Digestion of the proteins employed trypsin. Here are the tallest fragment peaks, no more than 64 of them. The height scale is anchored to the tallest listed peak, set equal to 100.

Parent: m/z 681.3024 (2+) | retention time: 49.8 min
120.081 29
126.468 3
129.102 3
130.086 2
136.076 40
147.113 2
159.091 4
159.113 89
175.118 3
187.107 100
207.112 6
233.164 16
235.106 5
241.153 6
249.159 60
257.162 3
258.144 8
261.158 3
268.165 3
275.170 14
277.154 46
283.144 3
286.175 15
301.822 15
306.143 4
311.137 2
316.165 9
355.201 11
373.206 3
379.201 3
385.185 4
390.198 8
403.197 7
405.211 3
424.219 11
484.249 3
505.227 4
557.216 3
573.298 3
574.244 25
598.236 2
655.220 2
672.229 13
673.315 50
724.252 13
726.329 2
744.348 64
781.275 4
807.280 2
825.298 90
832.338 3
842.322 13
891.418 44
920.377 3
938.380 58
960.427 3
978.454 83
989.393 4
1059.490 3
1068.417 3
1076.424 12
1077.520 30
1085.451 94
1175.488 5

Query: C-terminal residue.
K, that is, lysine.

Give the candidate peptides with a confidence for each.
* SVVSFAVS(ph)DDQK: 0.99

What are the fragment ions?
147.11 [y1], 275.17 [y2], 390.20 [y3], 505.23 [y4], 672.23 [y5], 842.32 [y7], 989.39 [y8], 1076.42 [y9], 1175.49 [y10], 187.11 [b2], 286.18 [b3], 373.21 [b4], 129.10 [y1-18], 130.09 [y1-17], 257.16 [y2-18], 258.14 [y2-17], 574.24 [y5-98], 673.32 [y6-98], 744.35 [y7-98], 825.30 [y7-17], 891.42 [y8-98], 978.45 [y9-98], 1077.52 [y10-98], 268.17 [b3-18], 355.20 [b4-18], 573.30 [b6-18], 159.11 [a2], 207.11 [internal SF-28], 235.11 [internal SF], 306.14 [internal SFA], 405.21 [internal VSFA], 120.08 [immonium F]

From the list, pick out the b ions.
b2, b3 and b4.

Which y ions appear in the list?
y1, y2, y3, y4, y5, y7, y8, y9 and y10.

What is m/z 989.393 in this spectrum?
m/z 989.393 = y8; the last 8 residues (FAVSDDQK), charge 1+.